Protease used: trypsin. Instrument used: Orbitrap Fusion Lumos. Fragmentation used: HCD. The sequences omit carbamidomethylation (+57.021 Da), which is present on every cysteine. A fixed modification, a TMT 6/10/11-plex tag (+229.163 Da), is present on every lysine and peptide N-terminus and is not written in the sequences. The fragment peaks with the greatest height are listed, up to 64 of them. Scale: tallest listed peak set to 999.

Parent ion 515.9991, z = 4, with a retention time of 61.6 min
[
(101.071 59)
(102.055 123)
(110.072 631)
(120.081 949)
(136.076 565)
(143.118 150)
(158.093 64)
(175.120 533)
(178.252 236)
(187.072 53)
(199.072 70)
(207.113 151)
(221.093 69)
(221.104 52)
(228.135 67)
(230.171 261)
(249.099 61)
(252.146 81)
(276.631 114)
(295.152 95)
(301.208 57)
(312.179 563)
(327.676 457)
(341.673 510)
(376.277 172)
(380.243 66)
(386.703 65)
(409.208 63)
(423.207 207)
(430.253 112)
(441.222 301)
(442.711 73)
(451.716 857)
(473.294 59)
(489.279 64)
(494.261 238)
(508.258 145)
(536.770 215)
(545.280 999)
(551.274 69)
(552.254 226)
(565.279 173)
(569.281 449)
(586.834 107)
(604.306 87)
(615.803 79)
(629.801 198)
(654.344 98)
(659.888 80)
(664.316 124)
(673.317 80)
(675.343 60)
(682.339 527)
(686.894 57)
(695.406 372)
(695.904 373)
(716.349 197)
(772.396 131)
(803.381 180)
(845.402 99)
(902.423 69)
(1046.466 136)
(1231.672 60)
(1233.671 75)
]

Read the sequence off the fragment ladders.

The neutral mass is 2059.967 Da for the 4+ precursor at m/z 515.9991.

y ions: C-terminus first, starting mass water plus a proton (19.018):
y1 175.120: +156.102 = R
y2 312.179: +137.059 = H
y3 441.222: +129.043 = E
y4 569.281: +128.059 = Q
y5 716.349: +147.068 = F
y6 803.381: +87.032 = S
y? 1046.466: +243.085 = a mass that would fit D + Q, or E + N, or G + W
MH+ minus the last y ion: 1014.51 = residues left unassigned

b ions: N-terminus first, starting mass one proton (1.007):
b1 301.208: +300.201 = A with the terminal +229.16
b2 430.253: +129.045 = E
b3 545.280: +115.027 = D
b4 682.339: +137.059 = H
b5 845.402: +163.063 = Y
b6 902.423: +57.021 = G

Given the precursor mass, the b ion at 902.423 and the y ion at 1046.466 break bonds that are 113.09 apart: L/I

Combined: AEDHYGL(243.085 Da)SFQEHR. These steps give only the mass of each gap. Mass does not tell L from I, so L stands for either.

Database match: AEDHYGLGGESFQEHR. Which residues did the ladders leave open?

243.085: GGE, 243.086 by calculation
Its calculated mass is 2059.955 Da, and the precursor gives 2059.967.

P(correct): 99%
Matched peaks: 101.071 immonium Q, 102.055 immonium E, 110.072 immonium H, 120.081 immonium F, 136.076 immonium Y, 158.093 y1-NH3, 175.120 y1, 187.072 internal-GE, 221.093 internal-YG, 228.135 internal-GLG, 230.171 cleaved tag, 276.631 y4-NH3^2, 295.152 y2-NH3, 301.208 b1, 312.179 y2, 341.673 b4^2, 423.207 b5^2, 430.253 b2, 441.222 y3, 442.711 b6-H2O^2, 451.716 b6^2, 508.258 b7^2, 536.770 b8^2, 545.280 b3, 551.274 y4-H2O, 552.254 y4-NH3, 565.279 b9^2, 569.281 y4, 629.801 b10^2, 654.344 a4, 673.317 b11^2, 682.339 b4, 716.349 y5, 803.381 y6, 845.402 b5, 902.423 b6, 1046.466 y9